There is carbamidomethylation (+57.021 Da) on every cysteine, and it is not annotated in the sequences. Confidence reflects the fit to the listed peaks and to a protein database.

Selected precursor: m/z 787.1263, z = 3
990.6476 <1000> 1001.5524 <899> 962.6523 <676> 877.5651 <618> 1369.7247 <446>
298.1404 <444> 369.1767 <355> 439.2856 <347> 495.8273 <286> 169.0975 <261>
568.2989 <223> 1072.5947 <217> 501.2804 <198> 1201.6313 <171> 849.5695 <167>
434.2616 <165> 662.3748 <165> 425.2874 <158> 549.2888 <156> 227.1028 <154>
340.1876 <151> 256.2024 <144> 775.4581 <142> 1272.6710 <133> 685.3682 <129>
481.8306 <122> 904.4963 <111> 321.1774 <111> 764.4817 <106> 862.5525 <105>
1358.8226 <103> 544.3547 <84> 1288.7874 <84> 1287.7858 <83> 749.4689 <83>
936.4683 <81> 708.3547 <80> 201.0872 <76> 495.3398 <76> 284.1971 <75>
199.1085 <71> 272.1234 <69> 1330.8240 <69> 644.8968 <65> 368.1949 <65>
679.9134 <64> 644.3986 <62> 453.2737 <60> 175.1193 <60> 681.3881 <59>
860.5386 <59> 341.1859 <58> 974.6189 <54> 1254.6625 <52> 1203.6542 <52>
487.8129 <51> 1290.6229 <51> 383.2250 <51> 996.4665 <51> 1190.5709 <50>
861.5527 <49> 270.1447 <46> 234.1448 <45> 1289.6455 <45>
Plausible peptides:
1. KPLRPTALIPAEAPEIIDISSK	0.99
Mods: none
Molecular formula: C107H183N27O32
Explained intensity: 86%
Backbone bonds with an ion: 15 of 21
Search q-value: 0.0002
Protein: Titin (A0A480SN35)
Location: 4480-4501
Species: Sus scrofa
Precursor neutral mass: 2358.357 Da
Order taken from the database: K1-R4, P5-A7, S21-K22
Ion assignments:
b9 990.6476
y9 1001.5524
a9 962.6523
b8 877.5651
y13 1369.7247
internal PAE 298.1404
internal PAEA 369.1767
b8++ 439.2856
b9++ 495.8273
internal PA 169.0975
internal PEIID 568.2989
y10 1072.5947
y9++ 501.2804
y11 1201.6313
a8 849.5695
y4 434.2616
y6 662.3748
y5 549.2888
internal PE 227.1028
internal PEI 340.1876
y7 775.4581
y12 1272.6710
y13++ 685.3682
y8 904.4963
y3 321.1774
b7 764.4817
b13 1358.8226
b10++ 544.3547
b12 iso1 1288.7874
b12 1287.7858
internal AE 201.0872
b4 495.3398
internal PT 199.1085
internal AEA 272.1234
a13 1330.8240
b12++ iso1 644.8968
b13++ 679.9134
b12++ 644.3986
internal PEII 453.2737
internal PEIIDI 681.3881
b8-NH3 860.5386
y12-H2O 1254.6625
internal PTA 270.1447
y2 234.1448

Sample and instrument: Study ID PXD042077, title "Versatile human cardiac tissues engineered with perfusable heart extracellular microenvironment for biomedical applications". This one is from Sus scrofa domesticus. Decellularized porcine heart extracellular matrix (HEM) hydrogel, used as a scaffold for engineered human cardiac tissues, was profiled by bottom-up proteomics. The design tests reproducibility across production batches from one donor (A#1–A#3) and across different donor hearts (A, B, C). Sample details: material: decellularized heart extracellular matrix hydrogel. The proteins underwent trypsin digestion. Instrument and fragmentation method: Q Exactive HF, HCD.